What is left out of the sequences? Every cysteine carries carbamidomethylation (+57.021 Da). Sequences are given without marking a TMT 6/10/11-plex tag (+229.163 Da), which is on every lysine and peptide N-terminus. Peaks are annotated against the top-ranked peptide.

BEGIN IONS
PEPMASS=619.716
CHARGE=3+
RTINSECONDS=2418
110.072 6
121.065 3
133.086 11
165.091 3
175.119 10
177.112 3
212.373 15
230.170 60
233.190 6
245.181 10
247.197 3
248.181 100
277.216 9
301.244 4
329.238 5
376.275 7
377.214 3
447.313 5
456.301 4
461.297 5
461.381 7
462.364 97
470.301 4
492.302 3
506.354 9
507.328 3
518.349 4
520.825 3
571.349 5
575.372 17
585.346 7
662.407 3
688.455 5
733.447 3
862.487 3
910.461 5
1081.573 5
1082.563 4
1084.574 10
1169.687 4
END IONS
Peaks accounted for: 376.275 y1, 447.313 y2, 518.349 y3, 575.372 y4, 688.455 y5, 470.301 b6++, 520.825 b7++, 1169.687 b8, 585.346 b8++, 461.297 b6-H2O++, 230.170 cleaved tag
Peptide candidates:
1. RLLQAQTEIGAAK (highly likely)
Monoisotopic mass: 1856.1249 Da; Backbone bonds with an ion: 7 of 12; Order not shown by the fragments: R1-Q6

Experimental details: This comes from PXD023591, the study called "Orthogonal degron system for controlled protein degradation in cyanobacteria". The sample originates from Synechococcus elongatus PCC 7942 = FACHB-805. Sample conditions: strain: PCC 7942; method: TMT labelling, nanoLC-MS/MS Q Exactive HF-X, HCD DDA; mixed conditions: uninduced, 2 h induced, 4 h induced degron system (3 replicates each). Protease: trypsin.